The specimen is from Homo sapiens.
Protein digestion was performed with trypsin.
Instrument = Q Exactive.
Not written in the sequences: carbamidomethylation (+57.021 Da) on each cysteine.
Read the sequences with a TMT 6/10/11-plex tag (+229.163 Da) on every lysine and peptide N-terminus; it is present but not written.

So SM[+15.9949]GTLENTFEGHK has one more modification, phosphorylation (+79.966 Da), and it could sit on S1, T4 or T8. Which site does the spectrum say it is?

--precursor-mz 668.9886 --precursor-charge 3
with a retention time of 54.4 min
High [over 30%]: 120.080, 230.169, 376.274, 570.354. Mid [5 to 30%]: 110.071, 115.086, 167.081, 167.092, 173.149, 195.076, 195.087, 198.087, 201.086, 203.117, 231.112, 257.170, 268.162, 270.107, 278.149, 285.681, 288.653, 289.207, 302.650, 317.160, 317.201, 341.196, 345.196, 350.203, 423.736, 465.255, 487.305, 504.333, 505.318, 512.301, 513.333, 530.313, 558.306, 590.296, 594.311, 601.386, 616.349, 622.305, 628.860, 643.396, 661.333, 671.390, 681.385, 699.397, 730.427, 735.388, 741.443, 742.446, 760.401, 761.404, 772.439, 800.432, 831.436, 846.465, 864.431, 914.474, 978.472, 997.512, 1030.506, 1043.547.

The ion evidence from b4 at 622.305, b5 at 735.388 and b6 at 864.431 matches a modified T8 and not a modification on T4. The assignment to T8 agrees with b1 at 317.201, b4 at 622.305 and b5 at 735.388, while the assignment to S1 does not. The modification is placed on T8, which gives SM[+15.9949]GTLENT[+79.9663]FEGHK.

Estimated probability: 99%
Peak assignments: immonium H (110.071), immonium F (120.080), internal-GH-CO (167.092), internal-GH (195.087), intact tag (230.169), y2^2 (257.170), y3^2 (285.681), a1 (289.207), b1 (317.201), y4-H2O^2 (341.196), y4^2 (350.203), y1 (376.274), y5^2 (423.736), y6-H3PO4^2 (465.255), y2 (513.333), b4-CH4SO (558.306), y3 (570.354), a4 (594.311), b4 (622.305), b5-CH4SO (671.390), y4-H2O (681.385), y4 (699.397), b5 (735.388), b6-CH4SO (800.432), y5 (846.465), b6 (864.431), b7-CH4SO (914.474), b7 (978.472), y7-H3PO4 (1043.547)